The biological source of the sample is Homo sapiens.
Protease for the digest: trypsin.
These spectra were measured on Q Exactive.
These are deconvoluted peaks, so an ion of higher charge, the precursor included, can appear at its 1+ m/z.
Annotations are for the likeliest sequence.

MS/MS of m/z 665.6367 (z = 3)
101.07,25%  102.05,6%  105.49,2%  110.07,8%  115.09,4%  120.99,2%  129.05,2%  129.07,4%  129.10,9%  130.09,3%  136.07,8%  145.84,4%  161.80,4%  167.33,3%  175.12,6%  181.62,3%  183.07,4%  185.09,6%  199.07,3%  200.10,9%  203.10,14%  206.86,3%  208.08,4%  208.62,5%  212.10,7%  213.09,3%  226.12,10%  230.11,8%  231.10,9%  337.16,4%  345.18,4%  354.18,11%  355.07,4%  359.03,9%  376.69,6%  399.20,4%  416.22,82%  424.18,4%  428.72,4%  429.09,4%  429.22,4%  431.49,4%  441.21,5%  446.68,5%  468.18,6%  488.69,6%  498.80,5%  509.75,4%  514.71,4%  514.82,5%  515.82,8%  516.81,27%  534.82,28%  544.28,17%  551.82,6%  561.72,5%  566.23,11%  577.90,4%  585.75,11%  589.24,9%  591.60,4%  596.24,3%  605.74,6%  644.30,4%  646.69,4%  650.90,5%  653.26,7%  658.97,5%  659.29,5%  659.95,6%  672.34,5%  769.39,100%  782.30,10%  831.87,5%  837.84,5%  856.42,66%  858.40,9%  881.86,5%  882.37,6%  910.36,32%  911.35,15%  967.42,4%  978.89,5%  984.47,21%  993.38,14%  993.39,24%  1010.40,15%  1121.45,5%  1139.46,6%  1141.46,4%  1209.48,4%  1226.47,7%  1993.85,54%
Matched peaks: 101.07 is Q immonium; 102.05 is E immonium; 110.07 is H immonium; 175.12 is y(1); 183.07 is b(2)-NH3; 185.09 is int SP; 200.10 is b(2); 208.62 is y(4)²⁺; 212.10 is int QT-H2O; 226.12 is int PQ; 230.11 is int QT; 337.16 is b(3); 354.18 is int PQQ; 376.69 is y(7)-NH3²⁺; 399.20 is y(4)-NH3; 416.22 is y(4); 428.72 is y(8)²⁺; 429.22 is y(8)²⁺ 13C; 441.21 is int QSPQ; 446.68 is b(8)-H2O²⁺; 544.28 is y(5); 561.72 is b(10)-NH3²⁺; 566.23 is b(5); 653.26 is b(6); 659.95 is precursor-NH3³⁺; 672.34 is y(6); 769.39 is y(7); 782.30 is b(7); 856.42 is y(8); 882.37 is a(8); 910.36 is b(8); 984.47 is y(9); 993.39 is b(9)-H2O; 1121.45 is b(10)-H2O; 1139.46 is b(10); 1209.48 is b(11)-NH3
What it could be:
#1 AQHNDSEQTQSPQQPGSR (firm)
Modified residues: none
Formula: C78H123N29O33
Precursor error: +2.2 ppm
Share of listed intensity explained: 57%
Backbone bonds with an ion: 13 of 17
From protein: Gremlin-1 (GREM1, O60565)
Position in protein: 39-56
Precursor neutral mass: 1993.888 Da
Order not fixed by the main ion series: A1-Q2, N4-D5, P15-S17